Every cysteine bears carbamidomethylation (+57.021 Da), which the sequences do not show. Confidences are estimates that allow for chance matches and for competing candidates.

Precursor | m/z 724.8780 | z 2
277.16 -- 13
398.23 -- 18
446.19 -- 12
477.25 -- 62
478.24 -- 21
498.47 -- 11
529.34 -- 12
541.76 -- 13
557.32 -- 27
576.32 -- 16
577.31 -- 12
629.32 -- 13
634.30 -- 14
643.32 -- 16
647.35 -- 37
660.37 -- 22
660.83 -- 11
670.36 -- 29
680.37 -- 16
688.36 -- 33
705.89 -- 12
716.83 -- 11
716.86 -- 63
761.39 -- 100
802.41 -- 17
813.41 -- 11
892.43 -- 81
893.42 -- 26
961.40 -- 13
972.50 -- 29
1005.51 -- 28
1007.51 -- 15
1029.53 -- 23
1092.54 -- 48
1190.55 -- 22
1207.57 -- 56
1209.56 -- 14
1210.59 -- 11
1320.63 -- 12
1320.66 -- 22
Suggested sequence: KIDSLMNAVGCLK, high, 99%
Mods: only the fixed ones | Theoretical neutral mass: 1447.7527 Da | Precursor mass error: -7.8 ppm | Bonds covered: 10 of 12
Peak identities: 477.25 -> y4 | 478.24 -> b9-17^2 | 557.32 -> b5 | 576.32 -> y5 | 643.32 -> b12-17^2 | 647.35 -> y6 | 660.37 -> a6 | 660.83 -> y12^2 | 670.36 -> b6-18 | 688.36 -> b6 | 761.39 -> y7 | 802.41 -> b7 | 892.43 -> y8 | 972.50 -> b9 | 1005.51 -> y9 | 1029.53 -> b10 | 1092.54 -> y10 | 1190.55 -> y11-17 | 1207.57 -> y11 | 1320.66 -> y12

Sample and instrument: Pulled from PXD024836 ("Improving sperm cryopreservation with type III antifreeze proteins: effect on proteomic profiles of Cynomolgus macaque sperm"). Experimental condition: organism: Macaca fascicularis; material: sperm. For digestion, trypsin was used. The mass spectrometer was timsTOF Pro.